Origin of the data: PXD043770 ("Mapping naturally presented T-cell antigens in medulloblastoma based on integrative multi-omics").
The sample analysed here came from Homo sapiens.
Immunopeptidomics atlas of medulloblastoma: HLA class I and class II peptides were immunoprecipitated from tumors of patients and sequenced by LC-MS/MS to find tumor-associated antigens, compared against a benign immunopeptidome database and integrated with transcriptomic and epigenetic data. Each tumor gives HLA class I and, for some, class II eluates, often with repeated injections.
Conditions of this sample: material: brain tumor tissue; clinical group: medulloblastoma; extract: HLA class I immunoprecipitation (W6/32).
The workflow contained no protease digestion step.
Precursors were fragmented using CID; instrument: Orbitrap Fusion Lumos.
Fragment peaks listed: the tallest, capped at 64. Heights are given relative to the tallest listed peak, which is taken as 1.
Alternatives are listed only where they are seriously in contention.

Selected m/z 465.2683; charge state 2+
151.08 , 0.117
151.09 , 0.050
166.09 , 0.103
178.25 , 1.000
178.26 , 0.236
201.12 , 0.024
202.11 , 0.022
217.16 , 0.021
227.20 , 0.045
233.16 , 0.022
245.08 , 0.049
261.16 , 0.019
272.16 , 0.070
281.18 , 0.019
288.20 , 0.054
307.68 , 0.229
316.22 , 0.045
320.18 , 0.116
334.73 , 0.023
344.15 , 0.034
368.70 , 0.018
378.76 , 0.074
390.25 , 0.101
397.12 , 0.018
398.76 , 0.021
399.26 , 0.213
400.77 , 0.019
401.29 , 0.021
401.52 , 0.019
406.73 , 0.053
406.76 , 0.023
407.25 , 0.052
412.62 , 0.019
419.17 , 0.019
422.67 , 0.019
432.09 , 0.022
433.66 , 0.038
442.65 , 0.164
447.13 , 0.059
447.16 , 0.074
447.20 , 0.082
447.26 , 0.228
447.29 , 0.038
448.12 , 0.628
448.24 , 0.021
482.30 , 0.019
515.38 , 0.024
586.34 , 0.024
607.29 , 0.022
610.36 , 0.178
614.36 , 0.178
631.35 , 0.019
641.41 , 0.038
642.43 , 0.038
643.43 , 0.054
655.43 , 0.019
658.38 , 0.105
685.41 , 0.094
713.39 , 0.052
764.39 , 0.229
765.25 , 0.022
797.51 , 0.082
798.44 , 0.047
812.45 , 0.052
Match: ALSPLQSTL
Probability correct: 90%
Other candidates: none
Theoretical neutral mass: 928.5229 Da; Share of listed intensity explained: 10%; Bond coverage: 4 of 8; Taxon: Homo sapiens; Stretches of unproven order: A1-S3, P4-L5, S7-T8
Fragment ions: 272.16 -> b3 | 320.18 -> y3 | 448.24 -> y4 | 482.30 -> b5 | 610.36 -> b6 | 658.38 -> y6 | 798.44 -> b8